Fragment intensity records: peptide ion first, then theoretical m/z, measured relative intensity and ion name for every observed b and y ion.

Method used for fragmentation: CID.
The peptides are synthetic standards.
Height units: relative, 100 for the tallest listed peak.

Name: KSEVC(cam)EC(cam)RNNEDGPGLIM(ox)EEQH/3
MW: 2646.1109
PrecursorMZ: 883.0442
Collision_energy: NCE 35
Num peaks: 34
413.18 1 y3+
444.25 1 b4+
535.25 2 y9++
542.22 2 y4+
582.25 1 b9++
639.27 3 b10++
689.26 9 y5+
703.79 10 b11++
733.32 5 b6+
761.31 100 b12++
789.82 7 b13++
802.34 9 y6+
838.34 2 b14++
866.85 3 b15++
915.42 6 y7+
923.40 19 b16++
957.91 9 y16++
972.45 6 y8+
979.94 22 b17++
1022.43 3 y17++
1053.46 7 b18++
1069.50 6 y9+
1102.44 9 y18++
1117.98 8 b19++
1126.52 40 y10+
1151.98 7 y19++
1182.50 19 b20++
1216.50 7 y20++
1241.55 4 y11+
1246.53 35 b21++
1260.02 26 y21++
1406.58 1 b11+
1521.61 5 b12+
1578.63 1 b13+

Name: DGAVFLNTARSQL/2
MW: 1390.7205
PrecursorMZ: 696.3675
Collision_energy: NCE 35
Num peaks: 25
244.09 11 b3+
260.16 2 y2+
343.16 13 b4+
347.19 13 y3+
395.21 2 y7++
490.23 19 b5+
503.29 25 y4+
523.27 28 b10++
525.29 3 y9++
566.79 29 b11++
574.33 22 y5+
603.31 30 b6+
610.34 9 y11++
630.82 100 b12++
638.85 10 y12++
675.38 22 y6+
717.36 5 b7+
789.42 26 y7+
818.40 8 b8+
889.44 13 b9+
902.51 29 y8+
1045.54 58 b10+
1049.57 31 y9+
1132.57 16 b11+
1148.64 2 y10+

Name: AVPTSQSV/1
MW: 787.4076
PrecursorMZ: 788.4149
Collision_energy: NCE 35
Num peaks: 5
420.21 1 y4+
456.25 1 b5+
584.30 8 b6+
618.31 100 y6+
671.34 9 b7+